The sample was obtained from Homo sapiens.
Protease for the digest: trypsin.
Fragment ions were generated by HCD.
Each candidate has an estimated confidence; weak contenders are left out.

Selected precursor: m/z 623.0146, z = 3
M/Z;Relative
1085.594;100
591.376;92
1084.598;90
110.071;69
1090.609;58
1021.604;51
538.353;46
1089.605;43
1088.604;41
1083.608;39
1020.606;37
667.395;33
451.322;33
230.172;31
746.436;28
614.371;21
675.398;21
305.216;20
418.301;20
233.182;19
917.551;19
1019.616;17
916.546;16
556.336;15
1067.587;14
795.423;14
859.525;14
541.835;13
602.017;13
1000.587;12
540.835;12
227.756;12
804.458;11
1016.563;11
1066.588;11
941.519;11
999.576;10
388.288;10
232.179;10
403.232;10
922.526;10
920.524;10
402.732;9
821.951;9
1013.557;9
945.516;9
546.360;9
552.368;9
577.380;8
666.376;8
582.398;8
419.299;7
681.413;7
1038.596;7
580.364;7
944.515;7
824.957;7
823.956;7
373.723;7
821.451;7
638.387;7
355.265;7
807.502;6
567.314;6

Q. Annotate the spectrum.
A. 110.07 H immonium, 305.22 tag ion, 402.73 y4(2+), 418.30 b1, 451.32 y1, 538.35 y2, 546.36 b2, 667.40 y3, 675.40 b3, 746.44 b4, 804.46 y4, 859.53 b5, 916.55 b6, 917.55 b6+i, 944.52 y6-64, 999.58 b7-64, 1000.59 b7-64+i

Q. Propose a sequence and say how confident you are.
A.
- [TMTpro]-LQEALGM[Oxidation]HESK[TMTpro], 99%

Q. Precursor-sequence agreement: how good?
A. The expected m/z is 623.0128, making the error +2.9 ppm.